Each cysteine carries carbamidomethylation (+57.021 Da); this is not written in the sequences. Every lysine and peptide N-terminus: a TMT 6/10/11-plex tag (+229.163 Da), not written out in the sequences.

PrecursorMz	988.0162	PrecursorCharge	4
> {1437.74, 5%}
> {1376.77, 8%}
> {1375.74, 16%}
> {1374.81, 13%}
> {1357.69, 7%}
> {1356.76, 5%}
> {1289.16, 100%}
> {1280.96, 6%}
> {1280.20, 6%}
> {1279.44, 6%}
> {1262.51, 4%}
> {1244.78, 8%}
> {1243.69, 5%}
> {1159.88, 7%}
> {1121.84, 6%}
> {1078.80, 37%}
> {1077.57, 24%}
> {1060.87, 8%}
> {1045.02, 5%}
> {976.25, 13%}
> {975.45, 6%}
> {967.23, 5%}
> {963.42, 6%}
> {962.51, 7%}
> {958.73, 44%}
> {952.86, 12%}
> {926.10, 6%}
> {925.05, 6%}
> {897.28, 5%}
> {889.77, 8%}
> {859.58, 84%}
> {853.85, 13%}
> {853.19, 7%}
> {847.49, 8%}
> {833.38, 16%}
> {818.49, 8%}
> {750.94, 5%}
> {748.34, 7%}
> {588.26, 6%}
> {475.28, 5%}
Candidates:
  IIYEVDDPSLPNDEGITALHNAVCAGHTEIVK | 99%
Calculated mass: 3948.0345 Da
Error: +0.3 ppm
From protein: Apoptosis-stimulating of p53 protein 2 (TP53BP2, Q13625)
Protein positions: 945-976
Organism: Homo sapiens
Precursor neutral mass: 3948.036 Da
Residues the ladder does not order: I1-E4, P8-L10, P11-I16, A18-L19, H20-V23, C24-H27, T28-I30, V31-K32
Annotated peaks:
y2: 475.28
b4: 748.34
y5: 818.49
y13(2+): 833.38
b5: 847.49
y22(3+): 859.58
y15(2+): 925.05
b6: 962.51
y16(2+): 975.45
b7: 1077.57
y9: 1243.69
b10-H2O: 1356.76
b10: 1374.81

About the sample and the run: Species: Homo sapiens. Experimental condition: material: cells (streptavidin-enriched proximity-labeled proteins); genotype: doxycycline-inducible AT1R-APEX overexpression; extract: biotin-streptavidin enrichment; method: TMT multiplexed labeling, Orbitrap. Enzyme: trypsin. Fragmentation type: CID. Expect fragment mass errors of up to 0.5 m/z.